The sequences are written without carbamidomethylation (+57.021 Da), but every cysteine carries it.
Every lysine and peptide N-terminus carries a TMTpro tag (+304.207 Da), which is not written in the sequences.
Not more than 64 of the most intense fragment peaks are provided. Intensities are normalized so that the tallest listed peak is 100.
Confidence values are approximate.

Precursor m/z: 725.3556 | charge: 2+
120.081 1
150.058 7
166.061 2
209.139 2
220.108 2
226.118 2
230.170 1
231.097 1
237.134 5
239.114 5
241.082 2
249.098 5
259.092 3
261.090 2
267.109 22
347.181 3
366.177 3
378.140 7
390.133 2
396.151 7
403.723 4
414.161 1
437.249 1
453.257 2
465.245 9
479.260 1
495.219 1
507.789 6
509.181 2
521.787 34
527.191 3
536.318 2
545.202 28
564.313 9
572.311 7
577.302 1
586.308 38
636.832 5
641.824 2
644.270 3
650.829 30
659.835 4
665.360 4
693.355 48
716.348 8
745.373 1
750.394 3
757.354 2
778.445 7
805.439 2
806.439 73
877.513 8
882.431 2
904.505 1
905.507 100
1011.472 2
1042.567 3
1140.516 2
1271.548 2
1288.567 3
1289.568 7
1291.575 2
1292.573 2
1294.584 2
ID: CVELVHEEM (0.99)
Mass error: +0.2 ppm
Backbone bonds with an ion: 8 of 8
Taxon: Mus musculus
Measured neutral mass: 1448.697 Da
Stretches of unproven order: none
Peak labels:
* 150.06 = y1
* 545.20 = y4
* 644.27 = y5
* 757.35 = y6
* 465.25 = b1
* 564.31 = b2
* 693.36 = b3
* 806.44 = b4
* 905.51 = b5
* 1042.57 = b6
* 521.79 = b6^2
* 586.31 = b7^2
* 650.83 = b8^2
* 261.09 = y2-H2O
* 390.13 = y3-H2O
* 527.19 = y4-H2O
* 577.30 = b7-H2O^2
* 641.82 = b8-H2O^2
* 437.25 = a1
* 536.32 = a2
* 665.36 = a3
* 778.45 = a4
* 877.51 = a5
* 716.35 = precursor-H2O^2
* 209.14 = int(VH-CO)
* 231.10 = int(EE-CO)
* 237.13 = int(VH)
* 239.11 = int(HE-CO)
* 241.08 = int(EE-H2O)
* 249.10 = int(HE-H2O)
* 259.09 = int(EE)
* 267.11 = int(HE)
* 366.18 = int(VHE)
* 378.14 = int(HEE-H2O)
* 396.15 = int(HEE)
* 479.26 = int(ELVH)
* 495.22 = int(VHEE)

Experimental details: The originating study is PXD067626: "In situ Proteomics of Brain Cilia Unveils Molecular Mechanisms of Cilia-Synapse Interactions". Origin (species): Mus musculus. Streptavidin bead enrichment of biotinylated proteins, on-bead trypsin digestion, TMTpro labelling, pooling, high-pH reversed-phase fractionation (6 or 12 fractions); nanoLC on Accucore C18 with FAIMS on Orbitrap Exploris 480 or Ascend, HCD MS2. Sample details: extract: streptavidin-enriched biotinylated proteins; fraction: fraction 1. The proteins had been digested by trypsin. Fragmentation was carried out by HCD.